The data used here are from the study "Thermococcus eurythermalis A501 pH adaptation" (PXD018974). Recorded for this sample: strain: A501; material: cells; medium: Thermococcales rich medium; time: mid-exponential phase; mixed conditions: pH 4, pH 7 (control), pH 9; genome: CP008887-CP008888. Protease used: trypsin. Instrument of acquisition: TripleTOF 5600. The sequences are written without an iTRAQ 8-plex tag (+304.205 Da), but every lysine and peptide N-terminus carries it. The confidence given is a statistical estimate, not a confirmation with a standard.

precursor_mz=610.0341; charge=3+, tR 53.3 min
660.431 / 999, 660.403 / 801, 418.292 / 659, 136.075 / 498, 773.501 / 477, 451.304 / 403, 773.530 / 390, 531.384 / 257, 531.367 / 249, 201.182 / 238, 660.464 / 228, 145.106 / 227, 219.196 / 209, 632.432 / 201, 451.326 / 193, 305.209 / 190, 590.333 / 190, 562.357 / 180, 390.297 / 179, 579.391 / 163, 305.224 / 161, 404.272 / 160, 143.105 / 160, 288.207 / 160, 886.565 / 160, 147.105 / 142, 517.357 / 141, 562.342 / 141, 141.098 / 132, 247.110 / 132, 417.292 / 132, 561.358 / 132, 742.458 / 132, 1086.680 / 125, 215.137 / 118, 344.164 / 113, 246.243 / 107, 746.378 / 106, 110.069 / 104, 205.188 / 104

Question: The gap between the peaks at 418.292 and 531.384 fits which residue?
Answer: It works out to 113.092, which fits leucine or isoleucine (L/I) (residue mass 113.084).

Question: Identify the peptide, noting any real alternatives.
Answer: IIEILAEYQK
P(correct): 0.99

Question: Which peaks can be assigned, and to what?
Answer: 136.075 Y immonium, 390.297 a1, 418.292 b1, 451.326 y1, 531.384 b2, 562.357 y2-NH3, 579.391 y2, 632.432 a3, 660.431 b3, 742.458 y3, 773.501 b4, 886.565 b5, 1086.680 b7

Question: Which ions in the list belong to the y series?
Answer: y1, y2 and y3.

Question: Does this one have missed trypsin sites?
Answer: Zero.